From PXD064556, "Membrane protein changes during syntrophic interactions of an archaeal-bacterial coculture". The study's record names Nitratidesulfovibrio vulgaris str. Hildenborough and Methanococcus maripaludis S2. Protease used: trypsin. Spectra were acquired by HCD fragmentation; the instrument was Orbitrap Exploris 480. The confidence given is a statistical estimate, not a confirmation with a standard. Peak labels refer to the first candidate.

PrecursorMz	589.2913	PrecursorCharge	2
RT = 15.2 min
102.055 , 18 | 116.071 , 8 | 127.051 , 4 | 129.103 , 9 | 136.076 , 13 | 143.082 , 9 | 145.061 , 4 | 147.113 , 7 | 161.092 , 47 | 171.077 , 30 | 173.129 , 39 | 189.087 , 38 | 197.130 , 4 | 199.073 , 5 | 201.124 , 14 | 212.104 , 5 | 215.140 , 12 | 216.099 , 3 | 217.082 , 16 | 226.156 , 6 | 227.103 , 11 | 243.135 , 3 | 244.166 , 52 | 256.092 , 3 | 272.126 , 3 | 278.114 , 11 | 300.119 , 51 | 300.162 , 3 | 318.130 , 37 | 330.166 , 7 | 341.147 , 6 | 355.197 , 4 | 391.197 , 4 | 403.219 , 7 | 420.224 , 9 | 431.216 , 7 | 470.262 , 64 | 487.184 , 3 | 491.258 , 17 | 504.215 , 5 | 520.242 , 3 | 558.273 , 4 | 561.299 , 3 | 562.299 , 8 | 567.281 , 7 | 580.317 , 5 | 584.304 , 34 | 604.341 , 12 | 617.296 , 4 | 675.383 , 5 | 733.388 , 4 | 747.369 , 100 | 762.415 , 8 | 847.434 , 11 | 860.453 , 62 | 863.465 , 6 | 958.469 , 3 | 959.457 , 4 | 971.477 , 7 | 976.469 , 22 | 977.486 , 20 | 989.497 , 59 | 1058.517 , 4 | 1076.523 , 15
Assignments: 102.055 [Imm-E], 129.103 [y1-H2O], 136.076 [Imm-Y], 147.113 [y1], 161.092 [a2], 171.077 [b2-H2O], 189.087 [b2], 199.073 [int SE-H2O], 212.104 [int NP], 215.140 [int EI-CO], 217.082 [int SE], 226.156 [y2-H2O], 227.103 [int PE], 243.135 [int EI], 244.166 [y2], 278.114 [int YN], 300.119 [b3-H2O], 318.130 [b3], 330.166 [int SEI], 341.147 [int NPE], 355.197 [y3-H2O], 391.197 [int IYN], 403.219 [a4], 431.216 [b4], 470.262 [y4], 520.242 [int EIYN], 567.281 [y5-NH3], 584.304 [y5], 747.369 [y6], 860.453 [y7], 971.477 [y8-H2O], 989.497 [y8], 1058.517 [y9-H2O], 1076.523 [y9]
First choice: TSEIYNPEPK
Match probability: 99%
Mods: none
Calculated mass: 1176.5663 Da
Error: +1.5 ppm
Backbone bonds with an ion: 8 of 9
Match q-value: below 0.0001
Protein match: CBS domain Related protein (MMP0420, Q6M051)
Order taken from the database: P7-E8